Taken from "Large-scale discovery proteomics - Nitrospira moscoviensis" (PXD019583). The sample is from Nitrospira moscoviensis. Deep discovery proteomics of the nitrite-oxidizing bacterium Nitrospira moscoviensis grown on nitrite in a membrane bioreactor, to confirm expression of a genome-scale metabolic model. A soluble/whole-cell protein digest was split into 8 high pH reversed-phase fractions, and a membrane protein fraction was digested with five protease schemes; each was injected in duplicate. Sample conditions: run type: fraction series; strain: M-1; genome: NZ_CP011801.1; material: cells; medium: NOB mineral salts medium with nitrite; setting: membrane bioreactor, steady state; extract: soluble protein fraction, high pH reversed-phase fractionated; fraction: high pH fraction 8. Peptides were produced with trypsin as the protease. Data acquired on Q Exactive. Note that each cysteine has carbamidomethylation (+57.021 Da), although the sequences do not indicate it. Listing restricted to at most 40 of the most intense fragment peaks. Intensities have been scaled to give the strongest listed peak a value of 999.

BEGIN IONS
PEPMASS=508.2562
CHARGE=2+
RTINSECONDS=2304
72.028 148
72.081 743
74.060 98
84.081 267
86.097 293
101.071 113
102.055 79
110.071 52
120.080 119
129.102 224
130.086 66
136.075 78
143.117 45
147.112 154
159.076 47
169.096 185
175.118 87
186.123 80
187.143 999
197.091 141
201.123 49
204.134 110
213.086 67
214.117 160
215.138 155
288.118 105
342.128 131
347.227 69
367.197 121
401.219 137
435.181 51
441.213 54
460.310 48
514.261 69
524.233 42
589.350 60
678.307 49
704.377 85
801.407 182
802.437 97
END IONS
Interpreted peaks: a_2 187.143, imm L/I 86.097, imm K-NH3 84.081, y_1-H2O 129.102, b_2 215.138, y_1 147.112, y_3 367.197, imm F 120.080, y_2 204.134, internal TGE 288.118, a_1 74.060, y_2-H2O 186.123, imm E 102.055, imm Y 136.075, y_4 514.261, y_1-NH3 130.086
Proposed sequence: TITGEFYGK (99%)
Modifications: none | Elemental formula: C47H70N10O15 | Precursor error: -4.3 ppm | Matched intensity: 52% | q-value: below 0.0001 | Protein: 1-deoxy-D-xylulose-5-phosphate synthase (dxs, A0A0K2G973) | Taxon: Nitrospira moscoviensis | Neutral mass: 1014.498 Da | Order not fixed by the main ion series: T1-I2, T3-E5
Likely co-fragmented peptide: VNPDELSLK [z=2] - b_2 214.117, y_3 347.227, y_4 460.310, y_5 589.350, y_6 704.377